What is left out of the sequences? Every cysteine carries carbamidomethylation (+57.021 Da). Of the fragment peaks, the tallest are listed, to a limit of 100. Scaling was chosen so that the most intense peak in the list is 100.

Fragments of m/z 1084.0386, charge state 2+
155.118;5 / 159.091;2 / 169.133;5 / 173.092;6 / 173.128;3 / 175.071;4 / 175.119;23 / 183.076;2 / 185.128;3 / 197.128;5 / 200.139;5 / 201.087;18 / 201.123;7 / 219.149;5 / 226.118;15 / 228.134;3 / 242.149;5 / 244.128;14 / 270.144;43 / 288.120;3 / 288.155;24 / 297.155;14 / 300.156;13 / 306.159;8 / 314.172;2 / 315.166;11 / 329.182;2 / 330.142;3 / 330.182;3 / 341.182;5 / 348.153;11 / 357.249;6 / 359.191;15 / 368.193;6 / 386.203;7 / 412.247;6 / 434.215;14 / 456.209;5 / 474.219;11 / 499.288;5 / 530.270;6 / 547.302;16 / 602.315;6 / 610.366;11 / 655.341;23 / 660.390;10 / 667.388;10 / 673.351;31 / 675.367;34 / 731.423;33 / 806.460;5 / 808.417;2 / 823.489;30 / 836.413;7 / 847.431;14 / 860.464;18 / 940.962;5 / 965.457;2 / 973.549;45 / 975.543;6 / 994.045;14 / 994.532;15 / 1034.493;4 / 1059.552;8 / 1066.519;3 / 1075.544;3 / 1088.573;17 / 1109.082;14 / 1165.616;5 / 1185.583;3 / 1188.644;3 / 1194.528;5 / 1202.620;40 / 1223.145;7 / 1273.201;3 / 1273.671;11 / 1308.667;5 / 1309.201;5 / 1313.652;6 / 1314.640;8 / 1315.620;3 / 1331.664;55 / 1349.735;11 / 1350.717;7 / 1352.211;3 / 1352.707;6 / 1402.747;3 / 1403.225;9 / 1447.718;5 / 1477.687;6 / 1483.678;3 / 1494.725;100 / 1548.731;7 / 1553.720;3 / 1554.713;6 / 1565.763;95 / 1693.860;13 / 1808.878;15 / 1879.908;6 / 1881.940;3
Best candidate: SSIADKAYENDLEALLQMR (prob. 99%)
Modified residues: none
Molecular formula: C92H151N25O33S
Error: -0.0 ppm
Matched intensity: 70%
Bond coverage: 17 of 18
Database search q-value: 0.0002
Precursor neutral mass: 2166.063 Da
Order taken from the database: none
Fragment assignments:
int EA-CO	173.092
int SI-CO	173.128
b2	175.071
y1	175.119
int EA-H2O	183.076
int IA	185.128
int KA	200.139
int EA	201.087
int SI	201.123
int LQ	242.149
int DK	244.128
b3-H2O	270.144
b3	288.155
int IAD	300.156
y2	306.159
int LEA	314.172
int ADK	315.166
b4-H2O	341.182
b4	359.191
int ADKA	386.203
y3	434.215
b5-H2O	456.209
b5	474.219
y4-NH3	530.270
y4	547.302
b6	602.315
b7-H2O	655.341
y5	660.390
b7	673.351
y6	731.423
a8	808.417
b8	836.413
y14++	847.431
y7	860.464
b9	965.457
y8	973.549
y9	1088.573
y10-NH3	1185.583
b11	1194.528
y10	1202.620
y11-H2O	1313.652
y11-NH3	1314.640
y11	1331.664
y12-NH3	1477.687
y12	1494.725
y13-NH3	1548.731
y13	1565.763
y14	1693.860
y15	1808.878
y16	1879.908

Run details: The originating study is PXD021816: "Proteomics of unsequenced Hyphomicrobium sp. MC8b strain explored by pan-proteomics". Species sampled: Hyphomicrobium sp. MC8b. Experimental condition: strain: MC8b; material: cells; medium: mineral minimal medium; time: exponential phase; genome: PRJEB40967. Enzyme: trypsin. Mass spectrometer: Q Exactive HF.